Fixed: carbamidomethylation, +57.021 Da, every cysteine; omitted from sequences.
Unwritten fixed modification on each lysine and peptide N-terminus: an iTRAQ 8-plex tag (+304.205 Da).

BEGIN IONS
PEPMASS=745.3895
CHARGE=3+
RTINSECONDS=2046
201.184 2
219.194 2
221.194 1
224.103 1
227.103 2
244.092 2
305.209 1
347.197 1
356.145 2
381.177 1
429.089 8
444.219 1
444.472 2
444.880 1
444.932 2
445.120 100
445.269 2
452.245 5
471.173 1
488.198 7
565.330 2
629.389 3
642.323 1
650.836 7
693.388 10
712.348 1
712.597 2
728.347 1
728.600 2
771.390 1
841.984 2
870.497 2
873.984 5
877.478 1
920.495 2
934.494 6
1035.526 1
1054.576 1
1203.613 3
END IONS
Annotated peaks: 488.198 is y4 | 920.495 is y5 +K | 1035.526 is y6 +D | 1203.613 is y8 +PA | 650.836 is y9(2+) +P | 771.390 is y12(2+) +PSG | 452.245 is b1 +M[Oxidation] | 565.330 is b2 +L | 693.388 is b3 +Q | 877.478 is b5 +PS | 934.494 is b6 +G | 873.984 is b11(2+) | 244.092 is y2-H2O | 471.173 is y4-NH3 | 642.323 is y9-NH3(2+) | 629.389 is b3-CH4SO | 870.497 is b6-CH4SO | 356.145 is int. PEE | 381.177 is int. PPAD | 305.209 is whole tag
Shortlist:
1. M[Oxidation]LQPSGPPADKPEEN [99%]
Theoretical neutral mass: 2233.1510 Da | Error: -1.9 ppm | Intensity explained: 32% | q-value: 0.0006 | From protein: Splicing factor 3B subunit 5 (Sf3b5, A6JP52) | Location: 72-86

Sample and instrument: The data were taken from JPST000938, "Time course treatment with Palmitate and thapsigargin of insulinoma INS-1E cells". The specimen is from Rattus rattus. Experimental condition: material: INS-1E insulinoma cells; strain: INS-1E. Digestion protease: trypsin. Spectra were recorded on LTQ Orbitrap Velos using HCD fragmentation.